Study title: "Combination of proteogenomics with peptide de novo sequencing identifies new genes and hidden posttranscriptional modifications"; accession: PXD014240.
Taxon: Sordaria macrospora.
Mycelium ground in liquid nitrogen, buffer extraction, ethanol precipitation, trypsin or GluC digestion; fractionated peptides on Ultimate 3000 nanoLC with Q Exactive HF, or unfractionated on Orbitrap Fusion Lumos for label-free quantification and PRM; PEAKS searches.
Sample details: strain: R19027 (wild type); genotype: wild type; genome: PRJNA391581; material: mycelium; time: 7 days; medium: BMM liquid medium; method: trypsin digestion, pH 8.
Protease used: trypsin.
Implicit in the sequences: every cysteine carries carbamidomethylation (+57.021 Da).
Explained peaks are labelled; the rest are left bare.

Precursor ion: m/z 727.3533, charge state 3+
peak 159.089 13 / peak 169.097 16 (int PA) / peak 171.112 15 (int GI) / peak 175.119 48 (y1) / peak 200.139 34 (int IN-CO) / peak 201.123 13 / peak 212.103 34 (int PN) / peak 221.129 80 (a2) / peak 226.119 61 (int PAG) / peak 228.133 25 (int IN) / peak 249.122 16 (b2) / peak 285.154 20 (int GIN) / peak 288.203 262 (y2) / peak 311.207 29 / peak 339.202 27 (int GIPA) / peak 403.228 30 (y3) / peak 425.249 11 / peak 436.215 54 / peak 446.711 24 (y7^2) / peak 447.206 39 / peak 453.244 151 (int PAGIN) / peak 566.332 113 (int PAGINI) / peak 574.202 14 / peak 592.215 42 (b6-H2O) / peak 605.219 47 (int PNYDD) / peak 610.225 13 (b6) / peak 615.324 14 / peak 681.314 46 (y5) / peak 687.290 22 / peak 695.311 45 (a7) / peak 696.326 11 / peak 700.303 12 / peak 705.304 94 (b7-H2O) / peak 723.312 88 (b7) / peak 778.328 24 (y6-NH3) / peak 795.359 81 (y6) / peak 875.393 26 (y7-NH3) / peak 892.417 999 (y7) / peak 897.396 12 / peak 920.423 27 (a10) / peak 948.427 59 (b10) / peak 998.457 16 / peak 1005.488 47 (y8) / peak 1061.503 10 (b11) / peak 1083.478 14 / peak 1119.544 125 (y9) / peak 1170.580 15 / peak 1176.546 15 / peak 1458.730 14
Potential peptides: {"TFCGSGIPAGINIPNYDDIR": "99%"}
Calculated mass: 2179.0368 Da | Precursor error: +0.6 ppm | Bond coverage: 12 of 19 | Taxon: Sordaria macrospora | Termini: one end was not made by the enzyme | Residues whose order the peaks leave open: T1-F2, C3-G6, P8-G10, Y16-D17